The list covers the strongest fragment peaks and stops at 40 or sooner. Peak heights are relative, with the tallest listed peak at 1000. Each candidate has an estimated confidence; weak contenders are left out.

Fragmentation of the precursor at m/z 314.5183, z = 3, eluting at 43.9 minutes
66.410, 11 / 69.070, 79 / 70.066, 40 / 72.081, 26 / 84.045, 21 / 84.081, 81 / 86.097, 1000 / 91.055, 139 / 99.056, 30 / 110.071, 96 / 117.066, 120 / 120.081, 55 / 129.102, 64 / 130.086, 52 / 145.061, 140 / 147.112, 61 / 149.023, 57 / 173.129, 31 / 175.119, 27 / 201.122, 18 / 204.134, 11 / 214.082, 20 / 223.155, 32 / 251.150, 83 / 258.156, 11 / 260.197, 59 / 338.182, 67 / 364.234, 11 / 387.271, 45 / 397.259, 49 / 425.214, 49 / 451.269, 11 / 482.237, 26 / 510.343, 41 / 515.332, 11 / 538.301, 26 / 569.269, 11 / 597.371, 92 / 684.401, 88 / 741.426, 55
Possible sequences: {"ISGSSLHIK": "99%"}
PTMs: none
Cleavages seen: 7 of 8
Precursor neutral mass: 940.533 Da
Cleavage: one end was not made by the enzyme
Stretches of unproven order: I1-S2
Peak labels:
66.410, 11 none / 69.070, 79 none / 70.066, 40 none / 72.081, 26 none / 84.045, 21 none / 84.081, 81 imm. K-17 / 86.097, 1000 imm. L/I / 91.055, 139 none / 99.056, 30 none / 110.071, 96 imm. H / 117.066, 120 internal-SG-28 / 120.081, 55 none / 129.102, 64 y1-18 / 130.086, 52 y1-17 / 145.061, 140 internal-SG / 147.112, 61 y1 / 149.023, 57 none / 173.129, 31 a2 / 175.119, 27 none / 201.122, 18 b2 / 204.134, 11 none / 214.082, 20 none / 223.155, 32 internal-LH-28 / 251.150, 83 internal-LH / 258.156, 11 none / 260.197, 59 y2 / 338.182, 67 internal-SLH / 364.234, 11 internal-LHI / 387.271, 45 none / 397.259, 49 y3 / 425.214, 49 internal-SSLH / 451.269, 11 internal-SLHI / 482.237, 26 none / 510.343, 41 y4 / 515.332, 11 none / 538.301, 26 none / 569.269, 11 none / 597.371, 92 y5 / 684.401, 88 y6 / 741.426, 55 y7

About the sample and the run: Digestion: trypsin. Mass spectrometer: Q Exactive Plus.